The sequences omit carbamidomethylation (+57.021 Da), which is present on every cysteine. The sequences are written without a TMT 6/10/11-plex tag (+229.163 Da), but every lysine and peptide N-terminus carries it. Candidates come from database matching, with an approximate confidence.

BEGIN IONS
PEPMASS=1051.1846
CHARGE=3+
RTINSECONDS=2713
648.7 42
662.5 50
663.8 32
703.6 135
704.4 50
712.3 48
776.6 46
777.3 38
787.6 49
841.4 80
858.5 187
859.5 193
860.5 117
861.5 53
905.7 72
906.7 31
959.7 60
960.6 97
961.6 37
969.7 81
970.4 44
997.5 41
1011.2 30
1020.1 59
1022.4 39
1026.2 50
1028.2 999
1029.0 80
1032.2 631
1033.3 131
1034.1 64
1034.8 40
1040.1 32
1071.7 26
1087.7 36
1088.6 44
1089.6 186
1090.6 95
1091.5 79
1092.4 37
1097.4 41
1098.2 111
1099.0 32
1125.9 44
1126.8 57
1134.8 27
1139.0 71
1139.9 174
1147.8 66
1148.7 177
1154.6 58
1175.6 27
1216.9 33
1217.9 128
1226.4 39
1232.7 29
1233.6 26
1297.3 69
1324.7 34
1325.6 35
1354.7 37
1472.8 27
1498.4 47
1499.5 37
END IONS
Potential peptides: {"MQVDQEEPHVEEQQQQTPAENKA": "fairly confident"}
Modifications: only the fixed ones
Theoretical neutral mass: 3150.5294 Da
Error: +0.8 ppm
Share of listed intensity explained: 27%
Bond coverage: 7 of 22
Protein match: Heat shock 70 kDa protein 4 (HSPA4, P34932)
Residues: 522-544
Species: Homo sapiens
Peak annotations:
- b4, 703.6
- b11++, 776.6
- y6, 858.5
- y7, 959.7
- b6, 960.6
- b6 13C, 961.6
- y16++, 1032.2
- b7-H2O, 1071.7
- y8, 1087.7
- b7, 1089.6
- b7 13C, 1090.6

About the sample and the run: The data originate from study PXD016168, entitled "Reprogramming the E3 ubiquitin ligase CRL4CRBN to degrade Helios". organism=Homo sapiens. Sample conditions: run type: fraction series; strain: Jurkat; material: cells; health: T-cell acute lymphoblastic leukemia cell line; time: 4 hours; tmt channels: vehicle (DMSO) x3, ALV1 1 µM, ALV2 1 µM; fraction: 23. Peptides were generated by digestion with trypsin. Tandem mass spectra were obtained on Orbitrap Fusion Lumos by means of CID fragmentation. Fragment masses are of low resolution, good to about 0.5 m/z.